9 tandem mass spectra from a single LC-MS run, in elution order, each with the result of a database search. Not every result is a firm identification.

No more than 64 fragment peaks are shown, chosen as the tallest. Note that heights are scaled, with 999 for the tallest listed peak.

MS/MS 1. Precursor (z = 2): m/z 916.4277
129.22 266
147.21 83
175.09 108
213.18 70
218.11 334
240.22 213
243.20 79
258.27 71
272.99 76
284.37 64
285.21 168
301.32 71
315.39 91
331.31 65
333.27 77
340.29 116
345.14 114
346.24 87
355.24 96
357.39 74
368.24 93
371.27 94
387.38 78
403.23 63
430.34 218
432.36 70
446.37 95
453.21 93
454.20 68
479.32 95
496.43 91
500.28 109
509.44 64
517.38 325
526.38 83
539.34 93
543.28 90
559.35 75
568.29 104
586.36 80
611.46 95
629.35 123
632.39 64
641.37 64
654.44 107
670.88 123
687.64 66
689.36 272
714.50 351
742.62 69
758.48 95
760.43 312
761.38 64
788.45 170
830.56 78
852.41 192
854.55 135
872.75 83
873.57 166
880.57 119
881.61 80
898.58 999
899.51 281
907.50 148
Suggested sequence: EKGAQN(+0.98)GC(+57.02)IIAGDSPDAK [fairly high, 95%]
Modifications: deamidation on N6 and carbamidomethylation on C8
Calculated monoisotopic mass: 1830.8418 Da
Precursor mass error: -0.5 ppm
Neutral mass: 1830.841 Da
Stretches of unproven order: E1-K2, G3-N6, G7-I9
Annotation: 147.21 -> y1; 218.11 -> y2; 333.27 -> y3; 430.34 -> y4; 517.38 -> y5; 632.39 -> y6; 689.36 -> y7; 760.43 -> y8; 873.57 -> y9; 258.27 -> b2; 629.35 -> b6; 129.22 -> y1-H2O; 500.28 -> y5-NH3; 240.22 -> b2-H2O; 368.24 -> b4-H2O; 907.50 -> precursor-H2O^2; 761.38 -> y8 M+1

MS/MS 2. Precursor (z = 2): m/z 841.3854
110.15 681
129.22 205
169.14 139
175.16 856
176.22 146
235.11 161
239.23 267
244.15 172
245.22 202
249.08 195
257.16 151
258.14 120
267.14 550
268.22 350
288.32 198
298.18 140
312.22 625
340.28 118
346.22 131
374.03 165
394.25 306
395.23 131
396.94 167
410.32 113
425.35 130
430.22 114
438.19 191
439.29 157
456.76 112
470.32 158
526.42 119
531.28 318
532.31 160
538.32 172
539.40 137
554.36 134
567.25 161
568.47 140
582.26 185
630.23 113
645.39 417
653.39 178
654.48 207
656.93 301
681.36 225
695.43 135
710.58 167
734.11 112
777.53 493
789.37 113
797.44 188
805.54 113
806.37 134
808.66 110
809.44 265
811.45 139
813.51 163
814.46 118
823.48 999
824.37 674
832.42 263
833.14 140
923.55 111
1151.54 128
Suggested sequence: HEGNELELEVHC(+57.02)SK at M+1 [medium, 70%]; HEGDELELEVHC(+57.02)SK [very low, 25%]
Different peptides fit this precursor.
Neutral mass: 1680.756 Da (M+1 peak)
Annotation for the first candidate: 394.25 -> y3; 531.28 -> y4; 630.23 -> y5; 267.14 -> b2; 438.19 -> b4; 567.25 -> b5; 809.44 -> b7; 526.42 -> b9^2; 129.22 -> y1-H2O; 249.08 -> b2-H2O; 239.23 -> a2

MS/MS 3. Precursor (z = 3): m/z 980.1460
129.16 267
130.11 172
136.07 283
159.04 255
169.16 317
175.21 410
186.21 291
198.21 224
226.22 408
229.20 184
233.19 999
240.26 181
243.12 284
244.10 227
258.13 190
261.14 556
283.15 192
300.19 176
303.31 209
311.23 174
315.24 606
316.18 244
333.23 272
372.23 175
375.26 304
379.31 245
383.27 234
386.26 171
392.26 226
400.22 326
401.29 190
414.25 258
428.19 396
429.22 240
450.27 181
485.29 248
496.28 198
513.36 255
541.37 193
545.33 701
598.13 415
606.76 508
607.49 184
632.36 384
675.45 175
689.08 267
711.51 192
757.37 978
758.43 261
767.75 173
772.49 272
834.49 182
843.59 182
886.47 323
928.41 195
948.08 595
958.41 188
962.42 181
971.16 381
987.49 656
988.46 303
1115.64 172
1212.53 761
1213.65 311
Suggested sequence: M(+15.99)INQEIFKDKWLYPQTEPDQQNR at M+1 [fairly high, 90%]
Modifications: oxidation on M1
Calculated monoisotopic mass: 2936.4127 Da
Protein match: Uncharacterized protein (SPN3US_0029, G5DEC2)
Position in protein: 1-23
Neutral mass: 2937.416 Da (M+1 peak)
Stretches of unproven order: M1-I2, Q4-E5, I6-Y13, P18-D19, Q20-N22
Annotation: 175.21 -> y1; 545.33 -> y4; 757.37 -> y6; 379.31 -> y6^2; 886.47 -> y7; 987.49 -> y8; 1115.64 -> y9; 1212.53 -> y10; 606.76 -> y10^2; 261.14 -> b2; 375.26 -> b3; 632.36 -> b5; 400.22 -> y3-NH3; 243.12 -> b2-H2O; 485.29 -> b4-H2O; 233.19 -> a2; 136.07 -> imm Y; 159.04 -> imm W; 758.43 -> y6 M+1; 988.46 -> y8 M+1; 1213.65 -> y10 M+1

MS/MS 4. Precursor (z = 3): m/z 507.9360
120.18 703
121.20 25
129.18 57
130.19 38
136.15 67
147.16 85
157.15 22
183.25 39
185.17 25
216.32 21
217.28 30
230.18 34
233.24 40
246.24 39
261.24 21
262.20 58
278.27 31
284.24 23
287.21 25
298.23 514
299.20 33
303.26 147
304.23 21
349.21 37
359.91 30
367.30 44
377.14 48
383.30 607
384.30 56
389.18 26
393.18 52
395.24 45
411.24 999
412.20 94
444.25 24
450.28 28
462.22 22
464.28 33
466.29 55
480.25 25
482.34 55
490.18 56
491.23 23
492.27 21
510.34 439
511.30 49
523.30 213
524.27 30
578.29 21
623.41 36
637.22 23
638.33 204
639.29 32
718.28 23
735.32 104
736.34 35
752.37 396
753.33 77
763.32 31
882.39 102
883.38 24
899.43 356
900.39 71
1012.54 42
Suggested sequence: (+26.02)-VGDIVIFNDGYGVK [fairly high, 85%]; anything else [very low, 15%]
Modifications: an acetaldehyde adduct on the N-terminus
Calculated monoisotopic mass: 1520.7875 Da
Precursor mass error: -0.9 ppm
Neutral mass: 1520.786 Da
Stretches of unproven order: V1-G2
Annotation: 147.16 -> y1; 246.24 -> y2; 303.26 -> y3; 466.29 -> y4; 523.30 -> y5; 262.20 -> y5^2; 638.33 -> y6; 752.37 -> y7; 899.43 -> y8; 450.28 -> y8^2; 1012.54 -> y9; 183.25 -> b2; 298.23 -> b3; 411.24 -> b4; 510.34 -> b5; 623.41 -> b6; 735.32 -> y7-NH3; 882.39 -> y8-NH3; 393.18 -> b4-H2O; 120.18 -> imm F; 136.15 -> imm Y; 412.20 -> b4 M+1; 511.30 -> b5 M+1; 524.27 -> y5 M+1; 639.29 -> y6 M+1; 736.34 -> y7-NH3 M+1; 753.33 -> y7 M+1; 883.38 -> y8-NH3 M+1; 900.39 -> y8 M+1

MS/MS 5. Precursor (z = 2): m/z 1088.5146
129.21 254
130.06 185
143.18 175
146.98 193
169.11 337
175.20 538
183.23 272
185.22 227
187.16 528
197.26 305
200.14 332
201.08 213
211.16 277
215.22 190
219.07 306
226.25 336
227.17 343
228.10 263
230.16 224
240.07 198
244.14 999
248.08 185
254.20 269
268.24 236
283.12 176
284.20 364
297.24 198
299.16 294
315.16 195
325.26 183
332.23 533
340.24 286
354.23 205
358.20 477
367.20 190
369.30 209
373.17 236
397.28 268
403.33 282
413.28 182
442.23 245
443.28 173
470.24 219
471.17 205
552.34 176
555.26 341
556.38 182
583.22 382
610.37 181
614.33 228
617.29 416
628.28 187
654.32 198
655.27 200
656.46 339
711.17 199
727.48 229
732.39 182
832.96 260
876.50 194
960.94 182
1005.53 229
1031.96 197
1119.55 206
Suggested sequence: LPEGWATSTINEMC(+57.02)NLNPK at M+1 [high, 99%]
Modifications: carbamidomethylation on C14
Calculated monoisotopic mass: 2174.0136 Da
Neutral mass: 2175.015 Da (M+1 peak)
Stretches of unproven order: L1-P2, E3-G4, T7-I10, M13-L16
Annotation: 146.98 -> y1; 244.14 -> y2; 358.20 -> y3; 876.50 -> y7; 1005.53 -> y8; 1119.55 -> y9; 211.16 -> b2; 397.28 -> b4; 583.22 -> b5; 654.32 -> b6; 226.25 -> y2-H2O; 183.23 -> a2; 369.30 -> a4; 555.26 -> a5; 340.24 -> b3 or y3-H2O

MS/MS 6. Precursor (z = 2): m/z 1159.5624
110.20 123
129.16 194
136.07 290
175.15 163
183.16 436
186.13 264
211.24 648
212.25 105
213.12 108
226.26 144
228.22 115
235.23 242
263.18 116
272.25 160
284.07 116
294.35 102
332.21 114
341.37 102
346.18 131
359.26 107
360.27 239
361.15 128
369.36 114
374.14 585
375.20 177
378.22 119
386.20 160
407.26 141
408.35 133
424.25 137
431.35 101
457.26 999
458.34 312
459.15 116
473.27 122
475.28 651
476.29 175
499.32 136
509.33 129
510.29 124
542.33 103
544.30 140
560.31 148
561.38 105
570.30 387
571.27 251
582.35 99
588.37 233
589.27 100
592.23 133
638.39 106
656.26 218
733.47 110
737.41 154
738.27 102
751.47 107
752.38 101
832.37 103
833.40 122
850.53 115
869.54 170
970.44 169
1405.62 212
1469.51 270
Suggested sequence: YVPLYTIPQC(+57.02)ITNVM(+15.99)GW(+31.99)SK [medium, 75%]; anything else [very low, 25%]
Neutral mass: 2317.110 Da
Annotation: 509.33 -> y4; 656.26 -> y5; 869.54 -> y7; 970.44 -> y8; 542.33 -> y9^2; 263.18 -> b2; 360.27 -> b3; 473.27 -> b4; 737.41 -> b6; 850.53 -> b7; 129.16 -> y1-H2O; 235.23 -> a2; 332.21 -> a3

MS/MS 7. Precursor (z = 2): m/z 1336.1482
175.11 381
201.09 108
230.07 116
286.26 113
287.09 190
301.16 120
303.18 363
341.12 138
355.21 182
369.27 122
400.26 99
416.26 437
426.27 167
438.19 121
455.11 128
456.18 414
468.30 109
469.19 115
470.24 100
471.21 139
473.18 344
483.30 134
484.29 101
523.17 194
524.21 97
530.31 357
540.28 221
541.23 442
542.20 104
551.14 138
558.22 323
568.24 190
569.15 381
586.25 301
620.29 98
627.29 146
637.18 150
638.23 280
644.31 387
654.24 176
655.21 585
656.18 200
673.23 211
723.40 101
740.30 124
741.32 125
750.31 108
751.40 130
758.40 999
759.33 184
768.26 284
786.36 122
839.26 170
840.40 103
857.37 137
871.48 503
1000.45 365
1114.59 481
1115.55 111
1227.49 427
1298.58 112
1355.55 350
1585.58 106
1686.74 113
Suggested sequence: N(+0.98)ANDGISIAQTTEGALNEINNNLQR [low, 55%]; NAN(+0.98)DGISIAQTTEGALNEINNNLQR [low, 40%]
These differ only in where the modification sits.
Neutral mass: 2670.282 Da
Annotation for the first candidate: 175.11 -> y1; 303.18 -> y2; 416.26 -> y3; 530.31 -> y4; 644.31 -> y5; 758.40 -> y6; 871.48 -> y7; 1000.45 -> y8; 1114.59 -> y9; 1227.49 -> y10; 1686.74 -> y15; 301.16 -> b3; 473.18 -> b5; 586.25 -> b6; 673.23 -> b7; 786.36 -> b8; 857.37 -> b9; 627.29 -> y5-NH3; 740.30 -> y6-H2O; 741.32 -> y6-NH3; 455.11 -> b5-H2O; 456.18 -> b5-NH3; 568.24 -> b6-H2O; 569.15 -> b6-NH3; 655.21 -> b7-H2O; 768.26 -> b8-H2O; 839.26 -> b9-H2O; 558.22 -> a6; 1298.58 -> b13-H2O or y11; 1355.55 -> y12 or b14-H2O; 759.33 -> y6 M+1; 1115.55 -> y9 M+1

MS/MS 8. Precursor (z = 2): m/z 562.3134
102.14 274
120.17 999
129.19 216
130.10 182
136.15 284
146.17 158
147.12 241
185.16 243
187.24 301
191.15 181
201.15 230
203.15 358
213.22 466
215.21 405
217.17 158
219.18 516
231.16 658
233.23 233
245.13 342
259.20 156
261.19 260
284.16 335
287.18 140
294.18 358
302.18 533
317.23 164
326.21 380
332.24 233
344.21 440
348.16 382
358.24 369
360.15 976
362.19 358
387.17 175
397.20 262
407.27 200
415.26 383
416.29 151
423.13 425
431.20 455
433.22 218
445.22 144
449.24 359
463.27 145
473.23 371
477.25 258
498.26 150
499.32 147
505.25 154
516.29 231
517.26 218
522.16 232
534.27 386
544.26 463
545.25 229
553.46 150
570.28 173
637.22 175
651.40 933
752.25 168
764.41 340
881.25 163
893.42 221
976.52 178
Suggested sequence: (+26.02)-FGELPFLFK [fairly high, 85%]; anything else [very low, 15%]
Modifications: an acetaldehyde adduct on the N-terminus
Calculated monoisotopic mass: 1122.6114 Da
Precursor mass error: +0.8 ppm
Neutral mass: 1122.612 Da
Stretches of unproven order: F1-G2
Annotation: 147.12 -> y1; 294.18 -> y2; 407.27 -> y3; 651.40 -> y5; 326.21 -> y5^2; 764.41 -> y6; 893.42 -> y7; 231.16 -> b2; 360.15 -> b3; 473.23 -> b4; 570.28 -> b5; 129.19 -> y1-H2O; 146.17 -> a1; 203.15 -> a2; 332.24 -> a3; 445.22 -> a4; 553.46 -> precursor-H2O^2; 120.17 -> imm F

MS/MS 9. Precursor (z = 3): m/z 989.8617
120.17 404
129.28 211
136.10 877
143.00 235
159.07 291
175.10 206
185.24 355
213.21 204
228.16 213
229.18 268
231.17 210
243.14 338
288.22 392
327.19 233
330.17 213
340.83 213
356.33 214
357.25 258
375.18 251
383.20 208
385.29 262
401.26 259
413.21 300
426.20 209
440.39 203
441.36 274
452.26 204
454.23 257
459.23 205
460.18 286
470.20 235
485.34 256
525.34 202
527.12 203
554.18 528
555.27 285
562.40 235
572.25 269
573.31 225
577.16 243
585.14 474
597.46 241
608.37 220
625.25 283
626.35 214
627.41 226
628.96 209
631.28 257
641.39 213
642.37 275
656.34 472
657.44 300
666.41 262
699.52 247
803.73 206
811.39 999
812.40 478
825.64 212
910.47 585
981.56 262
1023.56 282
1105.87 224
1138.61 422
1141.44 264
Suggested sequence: ETNNLALVLDVEQILYDIVPSSHDLR at M+1 [fairly high, 90%]
Modifications: none
Calculated monoisotopic mass: 2965.5397 Da
Neutral mass: 2966.563 Da (M+1 peak)
Stretches of unproven order: E1-T2, A6-D10, V11-E12, Q13-Y16, P20-S21, S22-D24
Annotation: 175.10 -> y1; 288.22 -> y2; 627.41 -> y5; 811.39 -> y7; 910.47 -> y8; 1023.56 -> y9; 1138.61 -> y10; 628.96 -> y16^3; 231.17 -> b2; 459.23 -> b4; 572.25 -> b5; 656.34 -> b12^2; 327.19 -> b3-H2O; 554.18 -> b5-H2O; 625.25 -> b6-H2O; 136.10 -> imm Y; 812.40 -> y7 M+1

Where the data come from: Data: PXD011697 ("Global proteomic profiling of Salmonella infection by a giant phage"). The sample was taken from Salmonella phage SPN3US. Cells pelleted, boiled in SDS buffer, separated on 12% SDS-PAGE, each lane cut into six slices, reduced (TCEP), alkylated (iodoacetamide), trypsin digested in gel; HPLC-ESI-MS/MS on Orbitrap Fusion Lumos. Conditions of this sample: material: cells; medium: M9CA medium with glucose. Digestion: trypsin. Source instrument: Orbitrap Fusion Lumos. Low-resolution MS/MS; allow 0.5 m/z on fragment masses.